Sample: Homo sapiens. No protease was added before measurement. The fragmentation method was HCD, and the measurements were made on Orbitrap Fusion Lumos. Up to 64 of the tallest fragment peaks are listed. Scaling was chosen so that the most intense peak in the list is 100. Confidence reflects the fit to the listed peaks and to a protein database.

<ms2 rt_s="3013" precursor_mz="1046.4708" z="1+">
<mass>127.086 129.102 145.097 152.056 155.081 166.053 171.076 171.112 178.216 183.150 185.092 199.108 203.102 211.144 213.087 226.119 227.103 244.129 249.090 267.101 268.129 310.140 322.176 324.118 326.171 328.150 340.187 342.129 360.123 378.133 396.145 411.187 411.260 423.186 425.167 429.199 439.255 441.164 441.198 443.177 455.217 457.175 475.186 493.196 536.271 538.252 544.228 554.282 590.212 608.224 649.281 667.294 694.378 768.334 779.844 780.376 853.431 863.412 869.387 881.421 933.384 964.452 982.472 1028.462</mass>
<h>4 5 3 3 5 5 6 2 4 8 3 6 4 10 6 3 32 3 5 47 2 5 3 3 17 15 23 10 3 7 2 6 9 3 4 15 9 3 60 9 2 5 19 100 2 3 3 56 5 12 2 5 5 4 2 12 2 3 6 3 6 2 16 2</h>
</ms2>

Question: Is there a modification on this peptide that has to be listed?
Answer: Yes. What should be reported: oxidation on M9.

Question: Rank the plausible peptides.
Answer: LPEVDPETM(ox)
Est. probability: 99%

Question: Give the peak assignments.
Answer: {"y1+": 166.053, "a2+": 183.150, "internal DP-CO": 185.092, "internal PE-CO": 199.108, "y2-CH4SO+": 203.102, "b2+": 211.144, "internal DP": 213.087, "internal PE": 227.103, "y2-H2O+": 249.090, "y2+": 267.101, "internal PET-H2O": 310.140, "internal DPE-H2O": 324.118, "internal PEV": 326.171, "internal PET": 328.150, "b3+": 340.187, "internal DPE": 342.129, "y3-H2O+": 378.133, "y3+": 396.145, "a4+": 411.260, "y4-CH4SO+": 429.199, "b4+": 439.255, "internal PEVD": 441.198, "internal DPET": 443.177, "y4-H2O+": 475.186, "y4+": 493.196, "b5-H2O+": 536.271, "internal PEVDP": 538.252, "y5-CH4SO+": 544.228, "b5+": 554.282, "y5-H2O+": 590.212, "y5+": 608.224, "internal PEVDPE": 667.294, "b7+": 780.376, "a8+": 853.431, "b8-H2O+": 863.412, "y8-CH4SO+": 869.387, "b8+": 881.421, "y8+": 933.384, "p-CH4SO+": 982.472, "p-H2O+": 1028.462}